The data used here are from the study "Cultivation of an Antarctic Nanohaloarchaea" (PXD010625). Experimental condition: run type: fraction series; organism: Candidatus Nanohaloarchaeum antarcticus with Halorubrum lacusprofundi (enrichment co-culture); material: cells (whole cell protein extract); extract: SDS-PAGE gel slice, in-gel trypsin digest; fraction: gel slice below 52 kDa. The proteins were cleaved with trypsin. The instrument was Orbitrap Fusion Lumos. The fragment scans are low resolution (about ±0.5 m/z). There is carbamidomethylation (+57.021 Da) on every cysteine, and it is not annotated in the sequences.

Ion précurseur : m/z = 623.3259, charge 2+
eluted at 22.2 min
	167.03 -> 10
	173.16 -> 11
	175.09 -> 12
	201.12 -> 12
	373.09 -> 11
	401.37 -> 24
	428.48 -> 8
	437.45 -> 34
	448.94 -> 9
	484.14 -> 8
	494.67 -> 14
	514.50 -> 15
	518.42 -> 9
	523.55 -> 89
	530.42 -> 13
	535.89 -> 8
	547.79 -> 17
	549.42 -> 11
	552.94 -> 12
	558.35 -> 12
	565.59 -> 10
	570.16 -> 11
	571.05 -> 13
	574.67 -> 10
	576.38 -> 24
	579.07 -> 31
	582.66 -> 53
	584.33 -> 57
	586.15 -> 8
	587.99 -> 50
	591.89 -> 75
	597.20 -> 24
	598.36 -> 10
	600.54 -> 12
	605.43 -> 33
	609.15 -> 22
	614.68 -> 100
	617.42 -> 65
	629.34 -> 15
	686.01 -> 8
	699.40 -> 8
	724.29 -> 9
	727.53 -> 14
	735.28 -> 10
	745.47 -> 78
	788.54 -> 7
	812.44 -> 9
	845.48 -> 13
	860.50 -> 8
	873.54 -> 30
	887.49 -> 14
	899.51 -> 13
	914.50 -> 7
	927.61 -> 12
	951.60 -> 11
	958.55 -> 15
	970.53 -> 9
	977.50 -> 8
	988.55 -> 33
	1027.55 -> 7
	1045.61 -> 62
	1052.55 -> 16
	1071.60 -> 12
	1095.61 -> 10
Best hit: AEGDKQSEIIR
Confidence: confident, 99%
Formula: C51H88N16O20
Precursor mass error: +0.9 ppm
Bonds covered: 10 of 10
Precursor neutral mass: 1244.637 Da
Order taken from the database: none
Interpreted peaks: a2 (173.16) | y1 (175.09) | b2 (201.12) | b4 (373.09) | y3 (401.37) | y7-H2O 2+ (428.48) | y7 2+ (437.45) | b5-NH3 (484.14) | y9 2+ (523.55) | y4 (530.42) | y10 2+ (587.99) | precursor-H2O 2+ (614.68) | y5 (617.42) | b6 (629.34) | b7-NH3 (699.40) | y6 (745.47) | b8 (845.48) | y7 (873.54) | b9 (958.55) | y8-H2O (970.53) | y8 (988.55) | y9-H2O (1027.55) | y9 (1045.61) | b10 (1071.60)